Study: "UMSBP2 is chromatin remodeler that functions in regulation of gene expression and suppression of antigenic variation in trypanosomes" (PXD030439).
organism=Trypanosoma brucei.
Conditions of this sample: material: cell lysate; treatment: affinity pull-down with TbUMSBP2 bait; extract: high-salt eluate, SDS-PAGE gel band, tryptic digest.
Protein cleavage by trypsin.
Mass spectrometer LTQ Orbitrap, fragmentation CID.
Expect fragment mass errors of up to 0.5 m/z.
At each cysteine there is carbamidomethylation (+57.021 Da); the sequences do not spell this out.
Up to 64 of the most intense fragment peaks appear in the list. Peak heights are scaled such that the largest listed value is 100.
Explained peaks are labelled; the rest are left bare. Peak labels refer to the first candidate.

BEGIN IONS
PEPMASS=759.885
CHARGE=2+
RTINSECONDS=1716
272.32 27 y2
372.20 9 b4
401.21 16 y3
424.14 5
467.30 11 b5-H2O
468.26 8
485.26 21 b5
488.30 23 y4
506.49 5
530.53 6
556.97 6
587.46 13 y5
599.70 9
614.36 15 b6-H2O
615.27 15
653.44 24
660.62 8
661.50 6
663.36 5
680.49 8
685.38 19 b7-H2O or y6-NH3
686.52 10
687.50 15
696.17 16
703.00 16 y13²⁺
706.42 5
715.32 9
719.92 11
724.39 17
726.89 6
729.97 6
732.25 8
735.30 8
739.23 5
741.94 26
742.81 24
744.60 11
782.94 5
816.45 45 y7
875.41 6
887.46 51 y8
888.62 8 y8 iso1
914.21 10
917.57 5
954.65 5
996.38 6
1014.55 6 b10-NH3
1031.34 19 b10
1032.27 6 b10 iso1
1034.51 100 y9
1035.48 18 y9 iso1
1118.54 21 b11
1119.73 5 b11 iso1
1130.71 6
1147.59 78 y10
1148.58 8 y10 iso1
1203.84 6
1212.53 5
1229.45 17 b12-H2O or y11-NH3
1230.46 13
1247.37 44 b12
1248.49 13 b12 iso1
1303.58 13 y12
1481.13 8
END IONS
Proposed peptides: {"NTGVIFANDVSEPR": "99%"}
Modifications: none
Explained intensity: 64%
Backbone bonds with an ion: 10 of 13
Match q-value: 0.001
Protein's organism: Trypanosoma brucei
Neutral mass: 1517.755 Da